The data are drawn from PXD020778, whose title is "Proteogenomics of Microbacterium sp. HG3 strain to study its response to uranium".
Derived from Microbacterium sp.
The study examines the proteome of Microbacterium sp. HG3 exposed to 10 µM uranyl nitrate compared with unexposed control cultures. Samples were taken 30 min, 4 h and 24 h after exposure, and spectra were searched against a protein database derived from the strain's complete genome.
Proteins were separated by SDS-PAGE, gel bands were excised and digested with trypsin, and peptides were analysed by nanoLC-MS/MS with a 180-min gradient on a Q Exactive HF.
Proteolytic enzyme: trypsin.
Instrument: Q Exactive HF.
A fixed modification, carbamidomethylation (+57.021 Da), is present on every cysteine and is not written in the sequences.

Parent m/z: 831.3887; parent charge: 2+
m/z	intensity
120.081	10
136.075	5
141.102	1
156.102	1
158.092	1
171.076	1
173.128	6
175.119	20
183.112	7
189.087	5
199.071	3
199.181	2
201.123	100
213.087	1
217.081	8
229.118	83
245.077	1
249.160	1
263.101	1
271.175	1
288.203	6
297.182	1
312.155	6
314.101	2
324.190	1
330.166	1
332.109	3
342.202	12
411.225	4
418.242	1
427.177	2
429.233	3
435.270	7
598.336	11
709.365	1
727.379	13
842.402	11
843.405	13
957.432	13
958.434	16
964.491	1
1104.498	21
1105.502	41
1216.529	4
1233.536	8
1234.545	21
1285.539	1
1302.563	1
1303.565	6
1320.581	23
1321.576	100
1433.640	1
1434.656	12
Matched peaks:
175.119  y1+ +R
288.203  y2+ +L
435.270  y3+ +F
598.336  y4+ +Y
727.379  y5+ +E
842.402  y6+ +D
957.432  y7+ +D
1104.498  y8+ +F
1233.536  y9+ +E
1320.581  y10+ +S
1433.640  y11+ +I
229.118  b2+ +DL
342.202  b3+ +I
429.233  b4+ +S
158.092  y1-NH3+
271.175  y2-NH3+
418.242  y3-NH3+
709.365  y5-H2O+
1216.529  y9-NH3+
1302.563  y10-H2O+
1303.565  y10-NH3+
324.190  b3-H2O+
411.225  b4-H2O+
201.123  a2+
189.087  int(SE-CO)
199.071  int(SE-H2O)
217.081  int(SE)
245.077  int(DE)
263.101  int(FD)
312.155  int(ISE-H2O)
330.166  int(ISE)
120.081  imm. F
136.075  imm. Y
Best candidate: DLISEFDDEYFLR, 99%
Mods: none
Formula: C76H108N16O26
Calculated mass: 1660.7621 Da
Precursor error: +0.5 ppm
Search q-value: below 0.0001
Precursor neutral mass: 1660.763 Da
Residues whose order the peaks leave open: D1-L2